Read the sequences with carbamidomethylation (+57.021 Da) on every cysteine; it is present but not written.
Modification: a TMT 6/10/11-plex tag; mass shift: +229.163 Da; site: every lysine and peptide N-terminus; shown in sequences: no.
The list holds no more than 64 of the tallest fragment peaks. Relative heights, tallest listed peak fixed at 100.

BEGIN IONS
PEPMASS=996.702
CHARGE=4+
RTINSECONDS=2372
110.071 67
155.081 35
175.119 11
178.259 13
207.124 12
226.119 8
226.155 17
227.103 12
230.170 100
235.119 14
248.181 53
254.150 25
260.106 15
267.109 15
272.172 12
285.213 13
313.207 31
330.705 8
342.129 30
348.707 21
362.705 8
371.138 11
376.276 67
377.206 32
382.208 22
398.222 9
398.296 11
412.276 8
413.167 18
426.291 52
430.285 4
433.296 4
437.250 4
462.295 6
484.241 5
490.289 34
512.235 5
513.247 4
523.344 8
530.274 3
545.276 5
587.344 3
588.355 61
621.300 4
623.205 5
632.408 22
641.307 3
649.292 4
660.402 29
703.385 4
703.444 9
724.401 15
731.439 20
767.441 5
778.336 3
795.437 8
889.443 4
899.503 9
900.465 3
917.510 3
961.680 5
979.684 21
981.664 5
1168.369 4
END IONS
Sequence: M(ox)LPHAPGVQMQAIPEDAVHEDS(ph)GDEDGEDPDK, 0.90
Mods: oxidation on M1 and phosphorylation on S22; Chemical formula: C158[13C]8H258N41[15N]2O64PS2; Calculated monoisotopic mass: 3982.7644 Da; Cleavages seen: 9 of 31; Observed mass: 3982.779 Da
Ion assignments:
* 110.071 = imm(H)
* 226.119 = internal APG
* 230.170 = whole tag
* 254.150 = internal PGV
* 342.129 = internal PED
* 362.705 = b_4²⁺
* 376.276 = y_1
* 377.206 = b_1
* 382.208 = internal PGVQ
* 398.222 = b_5²⁺
* 413.167 = internal PEDA
* 426.291 = b_2-CH4SO
* 462.295 = a_2
* 490.289 = b_2
* 512.235 = internal PEDAV
* 513.247 = internal PGVQM
* 523.344 = b_3-CH4SO
* 587.344 = b_3
* 588.355 = y_3
* 641.307 = internal PGVQMQ
* 649.292 = internal PEDAVH
* 660.402 = b_4-CH4SO
* 703.385 = y_4
* 724.401 = b_4
* 731.439 = b_5-CH4SO
* 767.441 = a_5
* 795.437 = b_5
* 889.443 = y_6

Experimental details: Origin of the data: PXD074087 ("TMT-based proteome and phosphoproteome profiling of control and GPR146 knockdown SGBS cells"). Sample organism: Homo sapiens. Sample conditions: strain: SGBS; material: preadipocyte cells; extract: TiO2-enriched phosphopeptides; multiplexed conditions: control and GPR146 knockdown, 3 replicates each. The proteins had been digested by trypsin. Data were collected with HCD fragmentation on Orbitrap Fusion Lumos.